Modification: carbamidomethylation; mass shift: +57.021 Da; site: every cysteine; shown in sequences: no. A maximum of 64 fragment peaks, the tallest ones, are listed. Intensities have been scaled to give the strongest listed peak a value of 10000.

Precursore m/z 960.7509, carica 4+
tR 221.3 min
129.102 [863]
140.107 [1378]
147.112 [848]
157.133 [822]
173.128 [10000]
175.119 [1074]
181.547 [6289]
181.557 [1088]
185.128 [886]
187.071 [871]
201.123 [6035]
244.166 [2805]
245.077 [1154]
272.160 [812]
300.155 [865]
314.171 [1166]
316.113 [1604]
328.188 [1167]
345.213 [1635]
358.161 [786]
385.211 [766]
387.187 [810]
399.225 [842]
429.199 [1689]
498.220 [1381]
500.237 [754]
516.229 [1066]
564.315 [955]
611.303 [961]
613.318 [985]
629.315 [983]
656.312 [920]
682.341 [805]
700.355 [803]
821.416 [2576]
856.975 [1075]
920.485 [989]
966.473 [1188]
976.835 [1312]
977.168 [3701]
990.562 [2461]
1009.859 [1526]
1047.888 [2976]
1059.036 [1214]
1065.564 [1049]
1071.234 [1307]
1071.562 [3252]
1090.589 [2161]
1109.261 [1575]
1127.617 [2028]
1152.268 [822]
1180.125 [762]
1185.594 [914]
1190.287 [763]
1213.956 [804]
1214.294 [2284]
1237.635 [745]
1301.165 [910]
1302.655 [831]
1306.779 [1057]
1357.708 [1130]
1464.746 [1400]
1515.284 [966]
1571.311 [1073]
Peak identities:
* 147.112 = y1
* 244.166 = y2
* 345.213 = y3
* 990.562 = y9
* 1127.617 = y10
* 564.315 = y10^2
* 966.473 = y17^2
* 1301.165 = y22^2
* 1357.708 = y23^2
* 1464.746 = y25^2
* 976.835 = y25^3
* 1009.859 = y26^3
* 1071.234 = y28^3
* 1190.287 = y31^3
* 1213.956 = y32^3
* 201.123 = b2
* 272.160 = b3
* 387.187 = b4
* 516.229 = b5
* 629.315 = b6
* 700.355 = b7
* 129.102 = y1-H2O
* 328.188 = y3-NH3
* 498.220 = b5-H2O
* 611.303 = b6-H2O
* 682.341 = b7-H2O
* 173.128 = a2
* 157.133 = int. LA-CO
* 185.128 = int. LA
* 187.071 = int. AD
* 245.077 = int. DE
* 300.155 = int. DK[Propionyl]
* 314.171 = int. ELA
* 316.113 = int. ADE
* 358.161 = int. DEL
* 399.225 = int. ALVD
* 429.199 = int. EDK[Propionyl]
* 977.168 = y25^3 iso1
* 1071.562 = y28^3 iso1
* 1214.294 = y32^3 iso1
Candidate sequences: {"SLADELALVDVLEDK[Propionyl]LKGEMMDLQHGSLFLQTPK": "20%", "SLADELALVDVLEDKLK[Propionyl]GEMMDLQHGSLFLQTPK": "15%"}

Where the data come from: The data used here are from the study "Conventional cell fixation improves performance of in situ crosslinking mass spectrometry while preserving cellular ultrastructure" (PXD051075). The study covers Escherichia coli and Homo sapiens. The proteins underwent trypsin digestion. The peptide ions were fragmented by HCD; the mass spectrometer was Orbitrap Eclipse.